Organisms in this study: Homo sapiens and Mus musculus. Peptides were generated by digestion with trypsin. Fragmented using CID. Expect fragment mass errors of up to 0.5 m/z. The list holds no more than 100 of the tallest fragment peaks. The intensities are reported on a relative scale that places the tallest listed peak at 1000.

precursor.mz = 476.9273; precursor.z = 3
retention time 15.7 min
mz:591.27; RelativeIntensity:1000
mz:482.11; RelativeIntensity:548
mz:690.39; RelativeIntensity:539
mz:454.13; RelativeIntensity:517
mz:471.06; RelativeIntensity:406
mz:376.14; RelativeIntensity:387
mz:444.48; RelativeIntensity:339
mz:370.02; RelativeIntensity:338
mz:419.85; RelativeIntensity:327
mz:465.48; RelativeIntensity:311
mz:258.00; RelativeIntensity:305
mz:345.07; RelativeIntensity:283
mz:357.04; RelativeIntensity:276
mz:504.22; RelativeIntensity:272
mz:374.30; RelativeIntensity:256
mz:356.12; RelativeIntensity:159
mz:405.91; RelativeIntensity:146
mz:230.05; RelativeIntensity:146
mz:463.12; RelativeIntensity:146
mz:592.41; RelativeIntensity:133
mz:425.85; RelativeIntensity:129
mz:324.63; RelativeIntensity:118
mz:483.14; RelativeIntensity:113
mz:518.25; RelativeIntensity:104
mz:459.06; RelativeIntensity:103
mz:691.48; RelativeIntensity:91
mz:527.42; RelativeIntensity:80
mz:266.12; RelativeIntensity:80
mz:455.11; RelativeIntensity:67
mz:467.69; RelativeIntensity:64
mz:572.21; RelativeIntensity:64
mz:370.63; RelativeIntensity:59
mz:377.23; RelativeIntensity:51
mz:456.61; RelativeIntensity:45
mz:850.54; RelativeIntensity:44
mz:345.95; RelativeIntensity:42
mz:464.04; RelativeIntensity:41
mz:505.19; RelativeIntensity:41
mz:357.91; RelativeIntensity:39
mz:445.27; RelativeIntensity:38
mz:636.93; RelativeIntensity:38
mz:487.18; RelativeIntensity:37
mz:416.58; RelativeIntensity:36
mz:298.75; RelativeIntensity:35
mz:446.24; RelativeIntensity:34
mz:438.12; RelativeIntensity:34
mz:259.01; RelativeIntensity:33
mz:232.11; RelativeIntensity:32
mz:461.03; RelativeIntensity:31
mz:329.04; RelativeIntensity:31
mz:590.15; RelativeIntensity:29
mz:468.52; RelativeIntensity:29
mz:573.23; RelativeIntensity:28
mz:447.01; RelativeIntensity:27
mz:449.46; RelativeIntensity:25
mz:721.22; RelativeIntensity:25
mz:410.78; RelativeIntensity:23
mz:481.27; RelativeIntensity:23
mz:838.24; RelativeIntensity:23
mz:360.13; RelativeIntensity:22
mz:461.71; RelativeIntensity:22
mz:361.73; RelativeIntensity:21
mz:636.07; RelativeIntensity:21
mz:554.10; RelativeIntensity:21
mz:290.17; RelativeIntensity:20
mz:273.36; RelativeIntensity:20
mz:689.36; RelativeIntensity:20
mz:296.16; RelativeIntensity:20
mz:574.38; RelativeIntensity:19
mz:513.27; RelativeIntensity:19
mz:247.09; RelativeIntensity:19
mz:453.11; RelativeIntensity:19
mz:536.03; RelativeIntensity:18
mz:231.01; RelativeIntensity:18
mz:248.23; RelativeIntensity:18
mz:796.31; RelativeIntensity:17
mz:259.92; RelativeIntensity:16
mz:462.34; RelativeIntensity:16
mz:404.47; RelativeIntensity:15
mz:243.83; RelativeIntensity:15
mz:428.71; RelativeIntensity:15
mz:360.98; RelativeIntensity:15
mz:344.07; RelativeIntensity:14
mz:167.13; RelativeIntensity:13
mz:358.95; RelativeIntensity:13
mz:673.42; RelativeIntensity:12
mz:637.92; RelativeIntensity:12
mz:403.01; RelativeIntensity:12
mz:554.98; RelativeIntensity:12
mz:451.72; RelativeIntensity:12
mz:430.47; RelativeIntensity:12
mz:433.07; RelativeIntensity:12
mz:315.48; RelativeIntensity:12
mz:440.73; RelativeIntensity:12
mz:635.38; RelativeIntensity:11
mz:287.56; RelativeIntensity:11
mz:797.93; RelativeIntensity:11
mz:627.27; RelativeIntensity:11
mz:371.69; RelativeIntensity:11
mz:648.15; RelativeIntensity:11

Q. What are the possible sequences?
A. [+229.1629]-DHPC[+57.0215]VSQK[+229.1629]
Confidence in the match: near certain

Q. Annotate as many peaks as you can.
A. 345.07 (b1), 370.02 (b4^2+), 376.14 (y1), 377.23 (y1 M+1), 419.85 (b5^2+), 425.85 (y5^2+), 454.13 (a2), 463.12 (b6^2+), 471.06 (precursor-18^3+), 482.11 (b2), 483.14 (b2 M+1), 487.18 (y2-17), 504.22 (y2), 505.19 (y2 M+1), 518.25 (b7-18^2+), 527.42 (b7^2+), 591.27 (y3), 592.41 (y3 M+1), 690.39 (y4), 691.48 (y4 M+1), 721.22 (b4-18), 838.24 (b5)